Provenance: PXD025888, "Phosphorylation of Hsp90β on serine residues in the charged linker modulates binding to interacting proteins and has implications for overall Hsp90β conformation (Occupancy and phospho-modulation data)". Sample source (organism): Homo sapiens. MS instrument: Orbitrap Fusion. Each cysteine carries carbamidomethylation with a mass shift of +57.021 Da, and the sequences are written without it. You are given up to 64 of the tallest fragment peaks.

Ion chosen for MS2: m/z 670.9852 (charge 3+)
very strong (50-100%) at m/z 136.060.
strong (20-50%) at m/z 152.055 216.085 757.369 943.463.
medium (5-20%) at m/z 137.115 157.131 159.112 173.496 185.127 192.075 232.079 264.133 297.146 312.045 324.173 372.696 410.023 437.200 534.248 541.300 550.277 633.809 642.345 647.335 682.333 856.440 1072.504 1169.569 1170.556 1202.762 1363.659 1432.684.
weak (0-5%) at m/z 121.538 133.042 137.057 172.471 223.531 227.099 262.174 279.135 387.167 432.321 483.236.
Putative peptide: IACK[Label:13C(6)15N(2)]S[Phospho]PPPESVDTPTSTK[Label:13C(6)15N(2)]
Confidence: 99%
Modified residues: a heavy SILAC label on K4, phosphorylation on S5 and a heavy SILAC label on K18; Formula: C69[13C]12H136N17[15N]4O33PS; Monoisotopic mass: 2009.9352 Da; Precursor error: -0.7 ppm; From protein: Proliferation marker protein Ki-67 (MKI67, P46013); Protein's organism: Homo sapiens; Precursor neutral mass: 2009.934 Da; Stretches of unproven order: I1-A2, C3-S5, P14-K18
Ion assignments: 133.04 [imm C(cam)]; 137.12 [y1-H2O]; 157.13 [a2]; 185.13 [b2]; 324.17 [b6-H3PO4++]; 372.70 [b7-H3PO4++]; 541.30 [y5]; 550.28 [b5-H3PO4]; 633.81 [y12++]; 642.35 [y6]; 647.34 [b6-H3PO4]; 682.33 [y13++]; 757.37 [y7]; 856.44 [y8]; 943.46 [y9]; 1072.50 [y10]; 1169.57 [y11]; 1170.56 [y11 13C]; 1363.66 [y13]; 1432.68 [y14-H3PO4]